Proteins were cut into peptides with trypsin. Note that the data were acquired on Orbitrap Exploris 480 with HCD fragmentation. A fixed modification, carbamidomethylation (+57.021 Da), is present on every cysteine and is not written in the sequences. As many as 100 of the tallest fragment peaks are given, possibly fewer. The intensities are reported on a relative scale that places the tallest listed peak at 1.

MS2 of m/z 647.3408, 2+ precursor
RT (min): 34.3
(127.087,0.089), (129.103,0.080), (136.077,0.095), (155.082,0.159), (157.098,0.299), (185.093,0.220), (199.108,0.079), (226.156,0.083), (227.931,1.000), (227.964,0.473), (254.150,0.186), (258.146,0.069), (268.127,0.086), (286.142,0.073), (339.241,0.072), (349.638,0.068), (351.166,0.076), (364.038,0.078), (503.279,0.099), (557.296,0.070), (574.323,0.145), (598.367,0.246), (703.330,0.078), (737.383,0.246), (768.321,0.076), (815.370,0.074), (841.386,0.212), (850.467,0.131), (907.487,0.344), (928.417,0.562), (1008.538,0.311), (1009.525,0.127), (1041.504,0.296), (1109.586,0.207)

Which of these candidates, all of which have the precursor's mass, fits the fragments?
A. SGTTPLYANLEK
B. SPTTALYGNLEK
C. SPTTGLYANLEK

C

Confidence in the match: firm, 99%
What each peak is: 907.487 is y8, 1008.538 is y9, 157.098 is a2, 737.383 is y6, 185.093 is b2, 1109.586 is y10, 574.323 is y5, 850.467 is y7, 503.279 is y4, 136.077 is imm Y, 268.127 is b3-H2O, 129.103 is y1-H2O, 286.142 is b3, 557.296 is b6, 258.146 is a3